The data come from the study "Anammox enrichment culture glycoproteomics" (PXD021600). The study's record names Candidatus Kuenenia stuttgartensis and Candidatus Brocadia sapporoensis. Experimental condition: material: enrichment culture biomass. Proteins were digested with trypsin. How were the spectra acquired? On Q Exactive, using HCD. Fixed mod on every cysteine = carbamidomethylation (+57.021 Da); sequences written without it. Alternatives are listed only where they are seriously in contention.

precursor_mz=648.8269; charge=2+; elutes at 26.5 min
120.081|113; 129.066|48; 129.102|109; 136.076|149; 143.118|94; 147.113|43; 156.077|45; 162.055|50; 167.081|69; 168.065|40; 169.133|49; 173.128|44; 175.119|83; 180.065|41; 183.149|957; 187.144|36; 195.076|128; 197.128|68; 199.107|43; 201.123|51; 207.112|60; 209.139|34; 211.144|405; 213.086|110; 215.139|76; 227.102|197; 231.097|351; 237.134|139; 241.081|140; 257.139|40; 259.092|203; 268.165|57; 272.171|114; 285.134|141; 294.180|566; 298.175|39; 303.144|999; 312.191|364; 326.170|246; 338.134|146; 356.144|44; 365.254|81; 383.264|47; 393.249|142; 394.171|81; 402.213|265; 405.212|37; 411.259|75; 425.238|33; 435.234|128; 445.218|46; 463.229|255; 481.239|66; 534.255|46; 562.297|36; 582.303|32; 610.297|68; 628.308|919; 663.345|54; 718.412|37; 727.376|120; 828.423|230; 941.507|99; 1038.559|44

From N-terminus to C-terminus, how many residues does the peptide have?
The peptide has 11 residues.

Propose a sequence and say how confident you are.
EEPLTVPEVHF
How sure: 0.99

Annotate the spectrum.
303.144: y2, 628.308: y5, 294.180: int PLT-H2O, 312.191: int PLT, 231.097: a2, 402.213: y3, 463.229: int PEVH, 326.170: int VPE, 828.423: y7, 259.092: b2, 338.134: b3-H2O, 285.134: y2-H2O, 241.081: b2-H2O, 727.376: y6, 120.081: immonium F, 941.507: y8, 411.259: int PLTV, 610.297: y5-H2O, 356.144: b3, 1038.559: y9, 298.175: int TVP, 425.238: int VPEV

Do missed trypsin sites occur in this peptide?
No missed cleavages.

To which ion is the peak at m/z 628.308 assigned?
Peak at m/z 628.308, assigned y5: the last 5 residues (PEVHF), charge 1+.

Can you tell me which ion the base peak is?
The signal at m/z 303.144 is annotated y2: the last 2 residues (HF), charge 1+.

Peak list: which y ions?
y2, y3, y5, y6, y7, y8 and y9.